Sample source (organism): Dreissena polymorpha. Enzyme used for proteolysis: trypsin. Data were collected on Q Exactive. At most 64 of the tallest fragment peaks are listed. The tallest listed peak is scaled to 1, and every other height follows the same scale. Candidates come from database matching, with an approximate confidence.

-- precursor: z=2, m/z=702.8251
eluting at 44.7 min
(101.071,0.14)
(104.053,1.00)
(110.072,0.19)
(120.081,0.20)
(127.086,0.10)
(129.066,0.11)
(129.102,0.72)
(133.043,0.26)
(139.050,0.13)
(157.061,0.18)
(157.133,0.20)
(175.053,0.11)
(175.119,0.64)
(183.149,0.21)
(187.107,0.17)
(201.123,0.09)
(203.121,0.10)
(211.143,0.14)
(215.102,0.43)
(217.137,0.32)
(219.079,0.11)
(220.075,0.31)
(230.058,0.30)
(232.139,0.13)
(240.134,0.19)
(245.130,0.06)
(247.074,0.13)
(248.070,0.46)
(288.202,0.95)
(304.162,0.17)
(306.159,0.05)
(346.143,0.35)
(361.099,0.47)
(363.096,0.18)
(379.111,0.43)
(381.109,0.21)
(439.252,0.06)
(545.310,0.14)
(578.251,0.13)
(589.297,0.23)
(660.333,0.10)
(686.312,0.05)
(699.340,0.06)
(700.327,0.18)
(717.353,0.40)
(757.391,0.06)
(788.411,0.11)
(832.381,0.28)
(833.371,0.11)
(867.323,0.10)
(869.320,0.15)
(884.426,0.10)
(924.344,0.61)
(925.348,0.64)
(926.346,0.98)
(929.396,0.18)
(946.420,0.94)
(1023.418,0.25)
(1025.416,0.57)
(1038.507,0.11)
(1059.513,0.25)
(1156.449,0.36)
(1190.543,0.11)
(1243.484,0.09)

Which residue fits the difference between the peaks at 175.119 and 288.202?
Subtraction gives 113.083, which matches the residue mass of leucine or isoleucine (L/I) (113.084).

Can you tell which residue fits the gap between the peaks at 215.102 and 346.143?
Here the gap is 131.041, a match for methionine (M) with its residue mass of 131.040.

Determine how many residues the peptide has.
Residues: 12.

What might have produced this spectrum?
VDMINDQGEDIR
Probability: 99%

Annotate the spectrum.
175.119: y(1), 288.202: y(2), 589.297: y(5), 717.353: y(6), 832.381: y(7), 946.420: y(8), 1059.513: y(9), 1190.543: y(10), 215.102: b(2), 346.143: b(3), 699.340: y(6)-H2O, 700.327: y(6)-NH3, 929.396: y(8)-NH3, 187.107: a(2), 101.071: imm Q, 104.053: imm M

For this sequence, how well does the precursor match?
Compared with the calculated m/z (702.8248), the error amounts to +0.4 ppm.

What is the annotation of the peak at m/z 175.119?
Peak m/z 175.119 -> y(1): the last residue (R), charge 1+.